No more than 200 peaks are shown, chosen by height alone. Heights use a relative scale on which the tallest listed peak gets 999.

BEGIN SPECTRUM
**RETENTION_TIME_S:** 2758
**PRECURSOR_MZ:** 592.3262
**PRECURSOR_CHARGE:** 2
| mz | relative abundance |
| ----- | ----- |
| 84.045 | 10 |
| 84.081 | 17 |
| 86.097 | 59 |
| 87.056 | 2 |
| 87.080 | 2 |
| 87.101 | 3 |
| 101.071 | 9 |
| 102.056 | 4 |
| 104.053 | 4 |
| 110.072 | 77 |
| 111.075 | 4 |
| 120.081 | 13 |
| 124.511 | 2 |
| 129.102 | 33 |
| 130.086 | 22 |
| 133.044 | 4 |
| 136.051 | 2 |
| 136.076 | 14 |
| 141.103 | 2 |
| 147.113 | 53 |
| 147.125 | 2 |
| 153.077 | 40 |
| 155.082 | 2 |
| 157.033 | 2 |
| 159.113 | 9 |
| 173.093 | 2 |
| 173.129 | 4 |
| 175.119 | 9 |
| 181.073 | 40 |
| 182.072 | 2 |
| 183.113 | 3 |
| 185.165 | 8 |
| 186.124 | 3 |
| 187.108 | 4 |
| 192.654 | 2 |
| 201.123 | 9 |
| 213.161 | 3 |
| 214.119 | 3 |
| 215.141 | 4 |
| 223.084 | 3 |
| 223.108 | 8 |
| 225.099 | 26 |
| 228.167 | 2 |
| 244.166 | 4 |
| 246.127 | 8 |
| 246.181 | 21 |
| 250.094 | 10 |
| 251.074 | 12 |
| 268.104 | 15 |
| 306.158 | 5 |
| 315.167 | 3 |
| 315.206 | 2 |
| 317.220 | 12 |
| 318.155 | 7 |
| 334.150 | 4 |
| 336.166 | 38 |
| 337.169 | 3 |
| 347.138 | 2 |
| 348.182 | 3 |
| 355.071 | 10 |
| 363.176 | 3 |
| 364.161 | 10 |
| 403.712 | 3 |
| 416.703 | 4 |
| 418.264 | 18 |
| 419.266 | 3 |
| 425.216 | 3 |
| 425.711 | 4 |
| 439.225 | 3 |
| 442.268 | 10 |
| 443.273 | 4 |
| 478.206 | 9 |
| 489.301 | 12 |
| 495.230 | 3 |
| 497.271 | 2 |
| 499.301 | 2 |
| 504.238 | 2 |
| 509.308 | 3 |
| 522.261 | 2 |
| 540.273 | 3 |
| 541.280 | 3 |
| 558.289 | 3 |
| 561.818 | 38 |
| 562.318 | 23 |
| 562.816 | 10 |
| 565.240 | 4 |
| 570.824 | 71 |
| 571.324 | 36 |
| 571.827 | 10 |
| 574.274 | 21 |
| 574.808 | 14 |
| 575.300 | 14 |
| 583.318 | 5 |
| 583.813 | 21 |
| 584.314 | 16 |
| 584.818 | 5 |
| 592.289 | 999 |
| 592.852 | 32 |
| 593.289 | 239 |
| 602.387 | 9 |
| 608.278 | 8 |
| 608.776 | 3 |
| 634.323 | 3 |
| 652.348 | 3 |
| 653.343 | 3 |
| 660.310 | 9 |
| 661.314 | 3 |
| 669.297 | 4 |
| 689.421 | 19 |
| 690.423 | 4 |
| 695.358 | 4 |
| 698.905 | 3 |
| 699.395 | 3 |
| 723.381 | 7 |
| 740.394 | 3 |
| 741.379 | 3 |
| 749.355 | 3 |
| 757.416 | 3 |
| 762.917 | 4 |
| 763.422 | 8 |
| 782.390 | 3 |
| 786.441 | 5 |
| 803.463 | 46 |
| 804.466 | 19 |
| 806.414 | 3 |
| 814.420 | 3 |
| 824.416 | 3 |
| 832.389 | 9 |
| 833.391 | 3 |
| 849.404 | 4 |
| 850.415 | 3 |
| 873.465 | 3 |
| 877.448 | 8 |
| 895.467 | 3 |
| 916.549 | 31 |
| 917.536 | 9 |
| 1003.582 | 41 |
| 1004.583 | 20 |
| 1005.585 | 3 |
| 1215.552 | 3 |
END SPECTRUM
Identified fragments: 110.072 is imm H, 86.097 is imm L/I, 147.113 is y1, 803.463 is y8, 1003.582 is y10, 181.073 is b1, 153.077 is a1, 129.102 is y1-H2O, 916.549 is y9, 130.086 is y1-NH3, 583.813 is parent-NH3^2, 246.181 is y2, 1004.583 is y10 iso1, 689.421 is y7, 804.466 is y8 iso1, 418.264 is y4, 84.081 is imm K-NH3, 584.314 is parent-NH3^2 iso1, 268.104 is b2, 317.220 is y3, 489.301 is y5, 250.094 is b2-H2O, 478.206 is b4-NH3, 201.123 is internal SL, 602.387 is y6, 584.818 is parent-NH3^2 iso2, 583.318 is parent-H2O^2, 786.441 is y8-NH3, 173.129 is internal SL-CO, 565.240 is b5-NH3, 111.075 is imm H iso1, 690.423 is y7 iso1, 425.711 is b8-NH3^2, 749.355 is b7-NH3, 183.113 is internal SL-H2O, 1005.585 is y10 iso2, 87.101 is imm L/I iso1, 419.266 is y4 iso1, 425.216 is b8-H2O^2, 348.182 is b6^2, 363.176 is b3-H2O, 315.167 is internal SLN, 495.230 is b4, 155.082 is internal AT-H2O, 87.056 is imm N, 173.093 is internal AT
Potential peptides:
#1 [+43.0058]-HSLNSLATAVK 0.99
Modifications: carbamylation on the N-terminus; Theoretical neutral mass: 1182.6357 Da; Explained intensity: 28%; Backbone bonds with an ion: 10 of 10; Protein: Lysine-specific demethylase 5B (KDM5B, Q9UGL1); Residues: 985-995; Species: Homo sapiens

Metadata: The sample was prepared from Homo sapiens. Peptides were produced with trypsin as the protease. Peptides were fragmented with HCD.